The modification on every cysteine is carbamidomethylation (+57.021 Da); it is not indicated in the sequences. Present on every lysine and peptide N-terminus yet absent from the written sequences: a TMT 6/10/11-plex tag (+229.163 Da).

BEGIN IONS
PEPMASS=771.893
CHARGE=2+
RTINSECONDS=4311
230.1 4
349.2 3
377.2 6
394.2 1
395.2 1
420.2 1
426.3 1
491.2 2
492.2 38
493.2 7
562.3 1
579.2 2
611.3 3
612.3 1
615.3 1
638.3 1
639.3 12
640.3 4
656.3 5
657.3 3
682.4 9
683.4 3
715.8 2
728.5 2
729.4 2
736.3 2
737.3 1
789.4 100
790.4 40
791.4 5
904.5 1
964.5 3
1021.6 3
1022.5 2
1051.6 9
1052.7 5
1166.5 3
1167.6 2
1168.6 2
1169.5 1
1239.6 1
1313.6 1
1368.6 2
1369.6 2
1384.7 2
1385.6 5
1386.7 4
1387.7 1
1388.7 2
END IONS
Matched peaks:
* 789.4 = y7
* 790.4 = y7 13C
* 492.2 = b2
* 639.3 = b3
* 1051.6 = y9
* 493.2 = b2 13C
* 377.2 = b1
* 1052.7 = y9 13C
* 640.3 = b3 13C
* 349.2 = a1
* 1021.6 = b7
* 611.3 = a3
* 1166.5 = y10
* 964.5 = b6
* 579.2 = y5
* 1167.6 = y10 13C
* 1168.6 = b8
* 1369.6 = b10 13C
* 1368.6 = b10
* 1022.5 = b7 13C
* 1239.6 = b9
* 1169.5 = b8 13C
Suggested sequence: FDFDPLGFAER
Certainty: firm
Alternatives: -
Theoretical neutral mass: 1541.7717 Da; Share of listed intensity explained: 79%; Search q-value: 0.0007; Precursor neutral mass: 1541.771 Da; Residues the ladder does not order: P5-L6

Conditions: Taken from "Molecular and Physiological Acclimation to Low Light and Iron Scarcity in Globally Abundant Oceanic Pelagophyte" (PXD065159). Source organism: Pelagomonas calceolata. Protease: trypsin. Acquisition: CID on LTQ Orbitrap Velos. Fragments were measured at unit resolution, so match them within 0.5 m/z.